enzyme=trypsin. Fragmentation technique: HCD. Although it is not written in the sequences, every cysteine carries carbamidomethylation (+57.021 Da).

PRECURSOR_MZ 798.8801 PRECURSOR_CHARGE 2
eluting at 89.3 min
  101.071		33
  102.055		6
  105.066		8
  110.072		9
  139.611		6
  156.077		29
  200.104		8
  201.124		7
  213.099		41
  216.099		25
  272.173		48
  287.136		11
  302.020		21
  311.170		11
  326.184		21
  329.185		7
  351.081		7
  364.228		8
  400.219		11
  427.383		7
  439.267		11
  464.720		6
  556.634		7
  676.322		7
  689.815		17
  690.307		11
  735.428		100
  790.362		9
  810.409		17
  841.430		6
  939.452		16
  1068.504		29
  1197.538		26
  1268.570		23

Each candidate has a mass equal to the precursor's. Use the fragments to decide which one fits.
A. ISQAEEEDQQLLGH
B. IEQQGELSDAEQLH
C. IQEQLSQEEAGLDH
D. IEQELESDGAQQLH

It is A, ISQAEEEDQQLLGH.

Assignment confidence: near certain
Peaks accounted for: 101.071 is immonium Q, 102.055 is immonium E, 110.072 is immonium H, 156.077 is y1, 200.104 is int. QA, 201.124 is b2, 213.099 is y2, 216.099 is int. SQ, 287.136 is int. SQA, 311.170 is b3-H2O, 326.184 is y3, 329.185 is b3, 400.219 is b4, 439.267 is y4, 689.815 is y12-H2O^2+, 690.307 is y12-NH3^2+, 790.362 is p-NH3^2+, 810.409 is y7, 939.452 is y8, 1068.504 is y9, 1197.538 is y10, 1268.570 is y11